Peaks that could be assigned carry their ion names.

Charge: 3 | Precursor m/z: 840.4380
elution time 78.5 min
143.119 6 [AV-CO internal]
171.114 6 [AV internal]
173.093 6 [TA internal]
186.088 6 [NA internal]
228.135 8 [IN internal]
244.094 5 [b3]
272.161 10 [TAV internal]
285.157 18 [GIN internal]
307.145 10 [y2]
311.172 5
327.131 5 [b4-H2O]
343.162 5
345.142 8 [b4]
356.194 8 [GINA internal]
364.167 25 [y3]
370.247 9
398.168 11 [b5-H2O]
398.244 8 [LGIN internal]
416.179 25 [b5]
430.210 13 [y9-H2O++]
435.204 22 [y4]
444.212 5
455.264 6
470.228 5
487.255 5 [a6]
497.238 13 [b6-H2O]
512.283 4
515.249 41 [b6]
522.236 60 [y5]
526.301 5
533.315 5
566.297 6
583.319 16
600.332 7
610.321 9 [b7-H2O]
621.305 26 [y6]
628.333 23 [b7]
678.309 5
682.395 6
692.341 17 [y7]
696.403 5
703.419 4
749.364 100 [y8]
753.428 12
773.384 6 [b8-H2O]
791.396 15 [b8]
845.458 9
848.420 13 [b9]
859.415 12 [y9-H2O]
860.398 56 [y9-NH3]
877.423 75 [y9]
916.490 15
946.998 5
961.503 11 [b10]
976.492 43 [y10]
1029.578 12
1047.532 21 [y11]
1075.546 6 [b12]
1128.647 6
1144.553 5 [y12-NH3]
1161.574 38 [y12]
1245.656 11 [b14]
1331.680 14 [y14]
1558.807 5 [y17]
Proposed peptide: AGDTAVIYGIGGLGINAVQGAVSAGC[Carbamidomethyl]K
Certainty: almost certain
Not ruled out: none in contention
Modifications: carbamidomethylation on C26
Chemical formula: C108H179N31O36S
Share of listed intensity explained: 84%
Backbone bonds with an ion: 22 of 26
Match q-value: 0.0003
Neutral mass: 2518.292 Da

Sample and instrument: The proteins were cleaved with trypsin. Spectra were recorded on Q Exactive using HCD fragmentation.